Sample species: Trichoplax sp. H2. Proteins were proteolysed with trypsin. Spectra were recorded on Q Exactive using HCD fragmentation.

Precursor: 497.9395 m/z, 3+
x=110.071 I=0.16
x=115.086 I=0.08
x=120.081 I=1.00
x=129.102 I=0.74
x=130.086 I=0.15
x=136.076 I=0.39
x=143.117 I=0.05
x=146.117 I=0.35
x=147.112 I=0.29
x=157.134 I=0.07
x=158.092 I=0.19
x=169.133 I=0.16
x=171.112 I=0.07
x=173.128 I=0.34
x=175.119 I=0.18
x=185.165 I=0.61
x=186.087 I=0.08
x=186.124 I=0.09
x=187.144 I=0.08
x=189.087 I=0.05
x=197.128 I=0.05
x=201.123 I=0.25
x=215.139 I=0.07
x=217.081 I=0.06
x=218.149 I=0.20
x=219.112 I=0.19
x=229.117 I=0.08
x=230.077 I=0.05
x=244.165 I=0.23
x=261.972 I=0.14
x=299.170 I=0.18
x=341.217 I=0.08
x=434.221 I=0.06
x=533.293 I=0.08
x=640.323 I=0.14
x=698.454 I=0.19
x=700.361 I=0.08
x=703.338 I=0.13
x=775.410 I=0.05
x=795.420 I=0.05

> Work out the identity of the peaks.
120.081: immonium F
129.102: y1-H2O
130.086: y1-NH3
147.112: y1
185.165: a2
201.123: y2-NH3
218.149: y2
434.221: y4
533.293: y5
640.323: y11++
700.361: b6-NH3
775.410: y7

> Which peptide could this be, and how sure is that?
LVNDFKELVSEAK (very strong)

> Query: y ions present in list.
y1, y2, y4, y5, y7 and y11.

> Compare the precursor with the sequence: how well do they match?
The theoretical value, m/z 497.9400, yields a relative error of -0.9 ppm.

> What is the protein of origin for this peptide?
Uncharacterized protein (TRIADDRAFT_60725, B3S975, Trichoplax adhaerens), residues 148 to 160.

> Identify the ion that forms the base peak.
Ion: immonium F. m/z: 120.081. Corresponds to the immonium ion of phenylalanine.